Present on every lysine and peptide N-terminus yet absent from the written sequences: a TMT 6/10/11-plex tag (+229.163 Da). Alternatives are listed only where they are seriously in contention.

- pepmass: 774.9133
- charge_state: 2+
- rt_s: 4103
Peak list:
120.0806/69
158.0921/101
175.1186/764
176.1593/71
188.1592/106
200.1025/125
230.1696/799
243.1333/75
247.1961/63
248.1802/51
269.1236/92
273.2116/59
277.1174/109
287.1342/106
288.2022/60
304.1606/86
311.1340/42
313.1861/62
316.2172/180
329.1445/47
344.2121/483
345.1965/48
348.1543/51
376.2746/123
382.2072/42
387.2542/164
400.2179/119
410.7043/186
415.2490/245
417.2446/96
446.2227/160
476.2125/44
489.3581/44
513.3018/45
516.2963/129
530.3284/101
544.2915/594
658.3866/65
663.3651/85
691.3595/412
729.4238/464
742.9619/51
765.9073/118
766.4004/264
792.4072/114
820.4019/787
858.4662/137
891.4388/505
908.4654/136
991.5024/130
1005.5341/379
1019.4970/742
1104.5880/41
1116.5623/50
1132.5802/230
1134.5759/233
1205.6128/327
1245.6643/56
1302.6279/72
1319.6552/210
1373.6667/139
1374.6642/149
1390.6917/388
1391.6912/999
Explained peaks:
ion	m/z
y1+ +R	175.12
y2+ +E	304.16
y3+ +L	417.24
y4+ +L	530.33
y5+ +Q	658.39
y6+ +A	729.42
y7+ +E	858.47
y8+ +F	1005.53
y9+ +E	1134.58
y10+ +A	1205.61
b1+ +N	344.21
b2+ +A	415.25
b3+ +E	544.29
b4+ +F	691.36
b5+ +E	820.40
b6+ +A	891.44
b7+ +Q	1019.50
b8+ +L	1132.58
b9+ +L	1245.66
y1-NH3+	158.09
y2-NH3+	287.13
y3-NH3+	400.22
y4-NH3+	513.30
y9-H2O+	1116.56
a1+	316.22
a2+	387.25
a3+	516.30
a4+	663.37
a5+	792.41
a7+	991.50
a8+	1104.59
precursor-H2O++	765.91
precursor-NH3++	766.40
internal AQ	200.10
internal LE	243.13
internal EF	277.12
internal EAQ-H2O	311.13
internal AQL	313.19
internal EAQ	329.14
internal AEF	348.15
internal FEAQ	476.21
imm(F)	120.08
tag ion	230.17
Peptide: NAEFEAQLLER - 99%
PTMs: only the fixed ones | Elemental formula: C65[13C]4H110N17[15N]O22 | Share of listed intensity explained: 75% | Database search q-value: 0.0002 | Source protein: LD34147p (Dmel\CG5080, Q7K3E2) | Position in protein: 230-240 | Observed mass: 1547.812 Da

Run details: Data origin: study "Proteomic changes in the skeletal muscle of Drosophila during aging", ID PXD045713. Sample: Drosophila melanogaster. Sample conditions: run type: fraction series; strain: w1118; material: thorax (skeletal muscle), male; mixed conditions: age 1 week and 8 weeks; fraction: 5. Cleaved with trypsin. Mass spectrometer: Orbitrap Fusion. Fragmentation method: HCD.